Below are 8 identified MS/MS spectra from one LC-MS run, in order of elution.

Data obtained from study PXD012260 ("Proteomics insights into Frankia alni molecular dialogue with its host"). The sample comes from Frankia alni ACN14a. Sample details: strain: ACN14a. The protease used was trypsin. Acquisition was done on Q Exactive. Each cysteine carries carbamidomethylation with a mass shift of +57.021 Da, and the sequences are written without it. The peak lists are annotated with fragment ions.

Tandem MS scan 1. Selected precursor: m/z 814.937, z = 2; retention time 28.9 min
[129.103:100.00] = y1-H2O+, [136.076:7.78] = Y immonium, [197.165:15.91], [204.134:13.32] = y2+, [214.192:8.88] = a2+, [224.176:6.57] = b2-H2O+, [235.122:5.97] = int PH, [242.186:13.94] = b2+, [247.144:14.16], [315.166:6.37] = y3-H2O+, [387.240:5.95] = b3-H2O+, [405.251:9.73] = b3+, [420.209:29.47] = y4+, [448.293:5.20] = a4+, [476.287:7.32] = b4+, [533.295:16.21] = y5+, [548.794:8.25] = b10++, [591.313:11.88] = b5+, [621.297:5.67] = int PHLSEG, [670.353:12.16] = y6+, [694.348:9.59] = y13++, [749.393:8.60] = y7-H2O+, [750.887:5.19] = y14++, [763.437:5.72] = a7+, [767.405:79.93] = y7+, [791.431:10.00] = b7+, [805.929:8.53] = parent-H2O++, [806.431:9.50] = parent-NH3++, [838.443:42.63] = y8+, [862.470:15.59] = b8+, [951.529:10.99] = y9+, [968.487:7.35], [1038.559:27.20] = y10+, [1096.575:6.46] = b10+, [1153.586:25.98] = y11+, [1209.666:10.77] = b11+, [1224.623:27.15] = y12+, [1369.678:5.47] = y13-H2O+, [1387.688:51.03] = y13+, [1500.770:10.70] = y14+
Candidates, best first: {"KIYADSIAPHLSEGK": "99%"}
Protein's organism: Frankia alni

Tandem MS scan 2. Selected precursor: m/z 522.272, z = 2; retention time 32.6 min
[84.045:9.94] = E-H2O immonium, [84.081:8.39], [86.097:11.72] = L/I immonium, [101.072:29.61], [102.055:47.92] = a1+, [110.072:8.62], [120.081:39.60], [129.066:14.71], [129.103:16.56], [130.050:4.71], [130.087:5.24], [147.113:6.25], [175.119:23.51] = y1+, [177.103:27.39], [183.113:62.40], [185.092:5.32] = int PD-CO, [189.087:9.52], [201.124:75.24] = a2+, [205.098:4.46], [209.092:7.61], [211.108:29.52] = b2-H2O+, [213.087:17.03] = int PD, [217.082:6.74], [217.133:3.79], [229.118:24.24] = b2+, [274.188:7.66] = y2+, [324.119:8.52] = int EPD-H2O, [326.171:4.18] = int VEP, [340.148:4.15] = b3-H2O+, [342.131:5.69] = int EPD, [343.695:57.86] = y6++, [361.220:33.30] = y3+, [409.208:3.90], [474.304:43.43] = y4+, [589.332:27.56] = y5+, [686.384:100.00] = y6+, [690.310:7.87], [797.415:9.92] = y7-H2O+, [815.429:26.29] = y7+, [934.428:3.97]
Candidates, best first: {"EVEPDLSVR": "99%"}
Protein's organism: Frankia alni

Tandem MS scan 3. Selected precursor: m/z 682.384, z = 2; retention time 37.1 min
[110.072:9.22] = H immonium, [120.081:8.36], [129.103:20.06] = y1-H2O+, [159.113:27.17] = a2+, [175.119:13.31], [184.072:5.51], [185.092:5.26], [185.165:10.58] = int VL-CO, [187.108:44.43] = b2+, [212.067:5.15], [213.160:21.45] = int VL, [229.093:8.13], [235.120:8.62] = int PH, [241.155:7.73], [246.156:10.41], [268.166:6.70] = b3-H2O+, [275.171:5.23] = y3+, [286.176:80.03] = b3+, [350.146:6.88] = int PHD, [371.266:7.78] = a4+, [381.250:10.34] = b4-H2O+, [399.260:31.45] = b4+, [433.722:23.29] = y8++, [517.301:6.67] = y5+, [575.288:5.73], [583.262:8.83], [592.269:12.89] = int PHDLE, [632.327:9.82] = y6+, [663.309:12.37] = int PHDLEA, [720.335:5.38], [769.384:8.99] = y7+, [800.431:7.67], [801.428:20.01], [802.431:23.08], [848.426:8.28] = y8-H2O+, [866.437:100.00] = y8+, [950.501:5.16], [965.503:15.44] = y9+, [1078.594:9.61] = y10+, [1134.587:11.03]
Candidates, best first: {"SVVLVPHDLEAGK": "99%"}
Protein's organism: Frankia alni

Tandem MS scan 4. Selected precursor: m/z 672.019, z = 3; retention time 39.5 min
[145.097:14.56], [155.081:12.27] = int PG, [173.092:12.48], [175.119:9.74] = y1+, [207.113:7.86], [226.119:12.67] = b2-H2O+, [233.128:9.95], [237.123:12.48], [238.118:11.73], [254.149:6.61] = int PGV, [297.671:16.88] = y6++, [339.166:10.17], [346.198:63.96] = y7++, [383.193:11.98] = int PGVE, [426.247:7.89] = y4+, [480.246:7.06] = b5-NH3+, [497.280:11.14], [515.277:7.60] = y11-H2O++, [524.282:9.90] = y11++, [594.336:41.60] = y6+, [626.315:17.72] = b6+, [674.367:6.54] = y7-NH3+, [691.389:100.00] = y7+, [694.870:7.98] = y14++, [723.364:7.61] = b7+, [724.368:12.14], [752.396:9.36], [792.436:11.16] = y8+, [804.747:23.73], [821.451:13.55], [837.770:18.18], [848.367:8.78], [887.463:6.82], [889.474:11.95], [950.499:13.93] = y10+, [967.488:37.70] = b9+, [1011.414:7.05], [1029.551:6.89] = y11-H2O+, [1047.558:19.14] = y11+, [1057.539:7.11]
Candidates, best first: {"DKPGVEPPFPGTTPPAGPPR": "99%"}
Protein's organism: Frankia alni

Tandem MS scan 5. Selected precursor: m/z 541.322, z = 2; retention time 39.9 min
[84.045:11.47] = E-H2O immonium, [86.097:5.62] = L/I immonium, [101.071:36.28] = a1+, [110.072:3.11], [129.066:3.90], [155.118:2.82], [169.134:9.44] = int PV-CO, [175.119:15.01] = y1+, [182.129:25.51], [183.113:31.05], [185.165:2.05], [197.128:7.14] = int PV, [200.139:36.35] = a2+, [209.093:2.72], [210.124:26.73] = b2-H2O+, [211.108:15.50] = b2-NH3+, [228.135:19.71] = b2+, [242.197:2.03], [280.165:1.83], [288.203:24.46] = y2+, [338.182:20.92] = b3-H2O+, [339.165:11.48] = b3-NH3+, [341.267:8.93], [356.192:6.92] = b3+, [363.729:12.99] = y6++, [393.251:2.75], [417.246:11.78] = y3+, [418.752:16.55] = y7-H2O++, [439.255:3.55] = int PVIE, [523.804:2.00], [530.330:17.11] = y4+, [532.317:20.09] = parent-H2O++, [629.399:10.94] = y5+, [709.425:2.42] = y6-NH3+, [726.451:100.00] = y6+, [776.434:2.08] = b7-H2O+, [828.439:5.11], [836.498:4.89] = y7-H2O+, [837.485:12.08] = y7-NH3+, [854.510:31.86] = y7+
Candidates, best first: {"QVQPVIELR": "99%"}
Protein's organism: Frankia alni

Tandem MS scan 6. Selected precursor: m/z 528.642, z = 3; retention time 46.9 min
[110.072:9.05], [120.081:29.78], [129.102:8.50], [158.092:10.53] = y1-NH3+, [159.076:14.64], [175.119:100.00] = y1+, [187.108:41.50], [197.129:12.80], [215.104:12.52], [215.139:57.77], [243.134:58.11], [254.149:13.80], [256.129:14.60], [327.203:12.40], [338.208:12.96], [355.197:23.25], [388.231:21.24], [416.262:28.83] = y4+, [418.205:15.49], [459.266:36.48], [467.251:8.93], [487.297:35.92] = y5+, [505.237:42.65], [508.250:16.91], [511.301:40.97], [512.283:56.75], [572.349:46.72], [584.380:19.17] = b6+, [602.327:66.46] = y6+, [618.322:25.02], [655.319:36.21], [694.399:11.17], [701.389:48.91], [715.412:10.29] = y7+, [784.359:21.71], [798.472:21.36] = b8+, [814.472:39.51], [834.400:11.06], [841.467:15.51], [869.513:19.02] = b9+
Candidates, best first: {"KTIVAAVDAIDAGIAR": "90%"}
Protein's organism: Frankia alni

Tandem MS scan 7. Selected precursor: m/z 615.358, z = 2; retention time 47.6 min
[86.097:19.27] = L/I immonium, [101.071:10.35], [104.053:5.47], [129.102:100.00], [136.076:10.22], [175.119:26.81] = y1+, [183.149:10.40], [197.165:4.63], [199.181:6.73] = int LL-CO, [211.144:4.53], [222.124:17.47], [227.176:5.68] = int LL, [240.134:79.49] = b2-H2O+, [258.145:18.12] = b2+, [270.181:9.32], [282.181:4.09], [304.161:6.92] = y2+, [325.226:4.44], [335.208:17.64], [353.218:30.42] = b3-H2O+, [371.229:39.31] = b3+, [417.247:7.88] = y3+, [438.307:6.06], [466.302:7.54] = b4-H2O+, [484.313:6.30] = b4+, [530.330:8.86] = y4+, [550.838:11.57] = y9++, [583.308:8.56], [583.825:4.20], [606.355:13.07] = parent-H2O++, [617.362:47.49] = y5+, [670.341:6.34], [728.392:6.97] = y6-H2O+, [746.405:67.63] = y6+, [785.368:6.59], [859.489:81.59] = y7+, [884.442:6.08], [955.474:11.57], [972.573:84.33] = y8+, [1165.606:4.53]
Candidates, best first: {"EKLLESLLER": "99%"}
Protein's organism: Frankia alni

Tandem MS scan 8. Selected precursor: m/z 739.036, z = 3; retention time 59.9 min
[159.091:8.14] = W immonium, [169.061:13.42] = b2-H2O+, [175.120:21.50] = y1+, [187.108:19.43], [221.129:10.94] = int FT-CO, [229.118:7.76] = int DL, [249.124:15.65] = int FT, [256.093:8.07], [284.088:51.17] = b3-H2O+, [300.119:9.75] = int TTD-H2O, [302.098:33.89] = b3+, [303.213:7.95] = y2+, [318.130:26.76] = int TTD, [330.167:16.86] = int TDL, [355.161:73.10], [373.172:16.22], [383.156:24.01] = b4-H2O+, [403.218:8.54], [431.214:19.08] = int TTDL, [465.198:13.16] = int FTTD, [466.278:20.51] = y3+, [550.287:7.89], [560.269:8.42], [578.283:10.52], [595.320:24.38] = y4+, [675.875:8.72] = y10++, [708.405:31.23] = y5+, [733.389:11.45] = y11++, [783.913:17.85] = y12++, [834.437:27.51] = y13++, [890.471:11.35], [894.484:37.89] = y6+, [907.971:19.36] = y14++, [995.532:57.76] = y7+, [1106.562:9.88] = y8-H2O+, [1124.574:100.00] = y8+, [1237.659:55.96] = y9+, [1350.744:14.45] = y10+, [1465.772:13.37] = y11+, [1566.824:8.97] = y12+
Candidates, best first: {"EGDVFTTDLIETWLEYKR": "99%"}
Protein's organism: Frankia alni